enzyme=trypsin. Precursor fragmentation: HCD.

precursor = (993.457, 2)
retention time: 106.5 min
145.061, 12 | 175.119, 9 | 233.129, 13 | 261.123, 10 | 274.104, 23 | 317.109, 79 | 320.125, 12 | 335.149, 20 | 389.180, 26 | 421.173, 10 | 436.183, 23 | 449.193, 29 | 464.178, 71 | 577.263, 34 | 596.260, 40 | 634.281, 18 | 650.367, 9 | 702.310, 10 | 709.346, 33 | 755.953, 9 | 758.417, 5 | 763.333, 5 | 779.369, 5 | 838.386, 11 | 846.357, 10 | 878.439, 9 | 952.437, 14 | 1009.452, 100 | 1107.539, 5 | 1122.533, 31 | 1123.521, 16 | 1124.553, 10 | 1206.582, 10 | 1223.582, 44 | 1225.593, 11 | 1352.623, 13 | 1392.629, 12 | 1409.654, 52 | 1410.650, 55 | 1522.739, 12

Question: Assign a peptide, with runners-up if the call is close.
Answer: (carb)-TGDFLGETIGNELFNC(cam)R
Est. probability: 0.99
Alternatives: -

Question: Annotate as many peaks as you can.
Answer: 145.06 [b1]; 175.12 [y1]; 317.11 [b3]; 320.13 [GDF internal]; 335.15 [y2]; 436.18 [a4]; 449.19 [y3]; 464.18 [b4]; 577.26 [b5]; 596.26 [y4]; 634.28 [b6]; 709.35 [y5]; 763.33 [b7]; 838.39 [y6]; 846.36 [b8-H2O]; 952.44 [y7]; 1009.45 [y8]; 1122.53 [y9]; 1223.58 [y10]; 1352.62 [y11]; 1392.63 [y12-NH3]; 1409.65 [y12]; 1410.65 [y12 13C]; 1522.74 [y13]

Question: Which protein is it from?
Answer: Ubiquitin carboxyl-terminal hydrolase 34 (USP34, Q70CQ2), residues 726 to 742.

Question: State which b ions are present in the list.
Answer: b1, b3, b4, b5, b6 and b7.

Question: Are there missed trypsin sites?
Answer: Missed cleavages: none.

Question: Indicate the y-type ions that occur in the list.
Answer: y1, y2, y3, y4, y5, y6, y7, y8, y9, y10, y11, y12 and y13.